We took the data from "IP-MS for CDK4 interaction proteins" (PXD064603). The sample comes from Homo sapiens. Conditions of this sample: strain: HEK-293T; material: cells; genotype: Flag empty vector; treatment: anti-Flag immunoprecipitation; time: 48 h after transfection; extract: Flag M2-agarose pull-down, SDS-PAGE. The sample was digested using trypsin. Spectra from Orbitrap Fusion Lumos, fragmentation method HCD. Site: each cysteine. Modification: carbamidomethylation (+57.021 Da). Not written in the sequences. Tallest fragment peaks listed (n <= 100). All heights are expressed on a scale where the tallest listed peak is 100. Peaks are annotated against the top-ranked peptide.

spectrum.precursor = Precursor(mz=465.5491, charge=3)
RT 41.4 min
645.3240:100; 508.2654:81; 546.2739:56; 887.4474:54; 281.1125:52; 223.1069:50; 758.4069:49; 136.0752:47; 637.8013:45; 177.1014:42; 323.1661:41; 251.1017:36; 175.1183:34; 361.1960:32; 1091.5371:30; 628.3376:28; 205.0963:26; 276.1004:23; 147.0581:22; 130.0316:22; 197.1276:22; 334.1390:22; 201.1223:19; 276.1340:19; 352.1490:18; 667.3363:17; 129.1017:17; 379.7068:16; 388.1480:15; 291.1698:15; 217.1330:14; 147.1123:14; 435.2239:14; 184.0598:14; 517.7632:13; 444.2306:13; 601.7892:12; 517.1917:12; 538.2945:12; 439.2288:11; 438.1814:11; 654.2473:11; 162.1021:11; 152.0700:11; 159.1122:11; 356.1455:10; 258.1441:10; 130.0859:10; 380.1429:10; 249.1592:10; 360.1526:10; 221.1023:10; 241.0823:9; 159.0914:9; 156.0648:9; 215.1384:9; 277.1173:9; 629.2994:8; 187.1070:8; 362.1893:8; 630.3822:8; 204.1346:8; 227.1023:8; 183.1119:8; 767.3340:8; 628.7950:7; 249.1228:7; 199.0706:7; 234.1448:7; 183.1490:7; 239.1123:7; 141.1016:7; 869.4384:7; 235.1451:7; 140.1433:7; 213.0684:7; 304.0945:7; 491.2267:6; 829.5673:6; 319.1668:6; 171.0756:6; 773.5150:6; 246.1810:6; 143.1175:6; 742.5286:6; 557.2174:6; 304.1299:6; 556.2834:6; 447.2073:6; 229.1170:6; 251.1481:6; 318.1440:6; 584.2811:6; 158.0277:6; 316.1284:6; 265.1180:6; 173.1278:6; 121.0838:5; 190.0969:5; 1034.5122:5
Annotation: y4 645.3240 | y3 508.2654 | y8 2+ 546.2739 | y6 887.4474 | y5 758.4069 | y4 2+ 323.1661 | y1 175.1183 | y2 361.1960 | y8 1091.5371 | a2 276.1004 | int(GFE) 334.1390 | y5 2+ 379.7068 | y6-H2O 2+ 435.2239 | y7 2+ 517.7632 | y6 2+ 444.2306 | imm. W 159.0914 | y6-H2O 869.4384 | b2 304.0945 | int(GFE-H2O) 316.1284 | y7 1034.5122
Putative peptide: CE[+14.0157]GFELHFWR
Confidence in the match: 90%
Mods: methylation on E2; Calculated monoisotopic mass: 1393.6237 Da; Error: +1.2 ppm; Bond coverage: 8 of 9; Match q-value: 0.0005; Protein match: Testin (TES, Q9UGI8); Measured neutral mass: 1393.625 Da